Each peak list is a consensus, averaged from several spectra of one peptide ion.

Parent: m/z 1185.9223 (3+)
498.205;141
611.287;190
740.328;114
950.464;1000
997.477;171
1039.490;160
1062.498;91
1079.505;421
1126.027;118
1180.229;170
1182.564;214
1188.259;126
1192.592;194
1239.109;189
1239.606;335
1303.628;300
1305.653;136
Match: ELLSSGHSDIPEEATLTNVEQLLEPLELC[Carbamidomethyl]YR 90%
Modified residues: carbamidomethylation on C29
Formula: C154H247N39O55S
Bonds covered: 9 of 30
From protein: Phosphoenolpyruvate carboxylase 2 (PEP4, P51059)
Position in protein: 387-417
Stretches of unproven order: E1-I10, P11-V19, E20-Q21, P25-L26, C29-R31
Fragment assignments: 498.205 y_3+, 611.287 y_4+, 740.328 y_5+, 950.464 y_7+, 1079.505 y_8+, 1192.592 y_9+, 1039.490 b_10+, 997.477 b_19++, 1126.027 b_21++, 1182.564 b_22++, 1239.109 b_23++, 1303.628 b_24++, 1180.229 precursor-NH3+++, 1239.606 b_23++ iso1

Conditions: The sample originates from Zea mays. Acquired with CID fragmentation.